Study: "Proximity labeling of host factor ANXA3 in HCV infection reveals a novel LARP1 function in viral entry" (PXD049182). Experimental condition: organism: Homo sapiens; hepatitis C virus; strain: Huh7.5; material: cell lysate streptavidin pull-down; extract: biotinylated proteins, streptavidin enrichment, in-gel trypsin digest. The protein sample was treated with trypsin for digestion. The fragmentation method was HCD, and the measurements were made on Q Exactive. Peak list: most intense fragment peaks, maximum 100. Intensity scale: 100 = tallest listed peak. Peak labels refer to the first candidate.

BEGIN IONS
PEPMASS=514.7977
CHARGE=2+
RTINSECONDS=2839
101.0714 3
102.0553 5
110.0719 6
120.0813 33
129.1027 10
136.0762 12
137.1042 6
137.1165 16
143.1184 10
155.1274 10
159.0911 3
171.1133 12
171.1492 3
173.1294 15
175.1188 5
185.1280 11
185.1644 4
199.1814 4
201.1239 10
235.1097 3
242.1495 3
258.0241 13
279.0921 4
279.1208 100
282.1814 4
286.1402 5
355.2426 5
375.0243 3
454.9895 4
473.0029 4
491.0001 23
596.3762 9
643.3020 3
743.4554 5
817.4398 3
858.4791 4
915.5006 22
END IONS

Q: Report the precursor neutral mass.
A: It comes to 1027.581 Da, via (m/z − 1.00728) × 2.

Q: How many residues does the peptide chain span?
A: Residues: 10.

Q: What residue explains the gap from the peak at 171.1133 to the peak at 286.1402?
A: The spacing comes out at 115.0269. That corresponds to aspartate (D), residue mass 115.0269.

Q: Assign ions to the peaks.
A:
120.08  immonium F
915.50  y9
137.12  y1-H2O
171.11  b2
155.13  y1
143.12  a2
596.38  y6
355.24  y3
286.14  b3
743.46  y7
858.48  y8
242.15  internal-GLA

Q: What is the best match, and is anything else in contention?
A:
1. IGDFGLATVK[Label:13C(6)15N(2)] [99%]